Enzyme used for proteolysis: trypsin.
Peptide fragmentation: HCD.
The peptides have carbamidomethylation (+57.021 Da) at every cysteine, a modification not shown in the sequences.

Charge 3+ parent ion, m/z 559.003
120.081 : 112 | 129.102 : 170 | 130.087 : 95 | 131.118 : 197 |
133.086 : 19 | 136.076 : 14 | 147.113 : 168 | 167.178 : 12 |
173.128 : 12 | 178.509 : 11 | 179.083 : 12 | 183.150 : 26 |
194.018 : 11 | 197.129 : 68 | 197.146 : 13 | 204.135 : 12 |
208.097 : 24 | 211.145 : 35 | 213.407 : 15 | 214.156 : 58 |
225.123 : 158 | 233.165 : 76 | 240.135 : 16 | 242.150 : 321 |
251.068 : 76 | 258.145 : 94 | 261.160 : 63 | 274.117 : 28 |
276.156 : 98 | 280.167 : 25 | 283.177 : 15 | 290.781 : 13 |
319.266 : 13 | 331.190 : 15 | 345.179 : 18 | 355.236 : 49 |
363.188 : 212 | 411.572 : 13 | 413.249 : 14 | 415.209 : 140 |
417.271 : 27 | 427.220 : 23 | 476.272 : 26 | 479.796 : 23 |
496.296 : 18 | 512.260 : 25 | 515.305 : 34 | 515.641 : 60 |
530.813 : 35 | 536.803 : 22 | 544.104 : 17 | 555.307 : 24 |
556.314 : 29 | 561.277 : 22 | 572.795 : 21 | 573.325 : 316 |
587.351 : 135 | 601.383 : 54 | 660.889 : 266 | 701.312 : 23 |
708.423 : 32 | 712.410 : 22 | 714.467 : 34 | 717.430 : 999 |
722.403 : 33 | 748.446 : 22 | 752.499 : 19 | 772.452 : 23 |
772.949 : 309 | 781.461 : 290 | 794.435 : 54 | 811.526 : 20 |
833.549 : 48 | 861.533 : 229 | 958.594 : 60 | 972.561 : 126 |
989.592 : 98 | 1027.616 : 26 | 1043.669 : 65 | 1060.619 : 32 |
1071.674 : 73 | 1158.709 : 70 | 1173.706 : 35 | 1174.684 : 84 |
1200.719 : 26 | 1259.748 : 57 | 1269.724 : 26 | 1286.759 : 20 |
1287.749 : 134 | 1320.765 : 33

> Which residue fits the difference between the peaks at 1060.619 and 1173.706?
A residue mass of 113.084, that of leucine or isoleucine (L/I), matches the observed gap of 113.087.

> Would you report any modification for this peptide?
No, none.

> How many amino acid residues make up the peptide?
Number of residues: 14.

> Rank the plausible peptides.
IQLFLARLFPLSEK
Match confidence: 99%
Alternative assignments: n/a

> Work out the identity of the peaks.
m/z 120.081: imm F
m/z 129.102: y1-H2O
m/z 130.087: y1-NH3
m/z 147.113: y1
m/z 183.150: internal-PL-CO
m/z 211.145: internal-PL
m/z 214.156: a2
m/z 225.123: b2-NH3
m/z 233.165: internal-LF-CO
m/z 242.150: b2
m/z 258.145: y2-H2O
m/z 261.160: internal-LF
m/z 276.156: y2
m/z 345.179: y3-H2O
m/z 355.236: b3
m/z 363.188: y3
m/z 413.249: b7-NH3²⁺
m/z 427.220: internal-PLSE
m/z 476.272: y4
m/z 530.813: y9²⁺
m/z 573.325: y5
m/z 587.351: y10²⁺
m/z 660.889: y11²⁺
m/z 708.423: y12-H2O²⁺
m/z 717.430: y12²⁺
m/z 772.452: y13-H2O²⁺
m/z 772.949: y13-NH3²⁺
m/z 781.461: y13²⁺
m/z 972.561: y8-NH3
m/z 1060.619: y9
m/z 1173.706: y10
m/z 1320.765: y11

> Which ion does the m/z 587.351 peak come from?
What appears at m/z 587.351 is y10²⁺, namely the last 10 residues (LARLFPLSEK), charge 2+.